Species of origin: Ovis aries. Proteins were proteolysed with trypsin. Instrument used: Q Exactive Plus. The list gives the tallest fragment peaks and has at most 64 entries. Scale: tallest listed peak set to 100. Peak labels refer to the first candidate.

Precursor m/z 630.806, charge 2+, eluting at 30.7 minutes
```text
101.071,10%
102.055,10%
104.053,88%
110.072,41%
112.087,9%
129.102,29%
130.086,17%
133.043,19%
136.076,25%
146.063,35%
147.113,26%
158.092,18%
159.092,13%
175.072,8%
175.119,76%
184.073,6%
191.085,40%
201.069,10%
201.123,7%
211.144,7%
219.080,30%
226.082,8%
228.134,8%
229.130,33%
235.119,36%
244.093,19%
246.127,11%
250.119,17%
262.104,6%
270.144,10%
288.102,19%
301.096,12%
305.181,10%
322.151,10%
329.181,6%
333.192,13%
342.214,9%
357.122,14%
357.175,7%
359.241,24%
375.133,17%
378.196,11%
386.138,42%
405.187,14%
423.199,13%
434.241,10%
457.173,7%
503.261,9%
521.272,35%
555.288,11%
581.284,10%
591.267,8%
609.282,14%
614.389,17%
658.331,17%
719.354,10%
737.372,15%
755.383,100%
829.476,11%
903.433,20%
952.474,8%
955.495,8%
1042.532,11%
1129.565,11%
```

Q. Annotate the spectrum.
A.
147.11  y1 +K
333.19  y2 +W
434.24  y3 +T
521.27  y4 +S
658.33  y5 +H
755.38  y6 +P
378.20  y6++
955.50  y8 +SL
1042.53  y9 +S
1129.57  y10 +S
219.08  b2 +MS
129.10  y1-H2O
130.09  y1-NH3
503.26  y4-H2O
737.37  y6-H2O
201.07  b2-H2O
288.10  b3-H2O
375.13  b4-H2O
405.19  b8-H2O++
191.09  a2
175.07  int(SS)
201.12  int(SL)
211.14  int(LP)
235.12  int(PH)
244.09  int(SSS-H2O)
262.10  int(SSS)
322.15  int(PHS)
423.20  int(PHST)
609.28  int(PHSTW)
104.05  imm. M
110.07  imm. H
159.09  imm. W

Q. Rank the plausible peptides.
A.
* MSSSLPHSTWK - 99%

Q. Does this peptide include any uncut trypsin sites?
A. Zero.

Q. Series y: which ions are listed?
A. y1, y2, y3, y4, y5, y6, y8, y9 and y10.

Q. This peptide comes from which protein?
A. Putative WW-binding domain-containing protein (JEQ12_000823, A0A836AP73), residues 149 to 159; number of other genes with the same peptide: 1.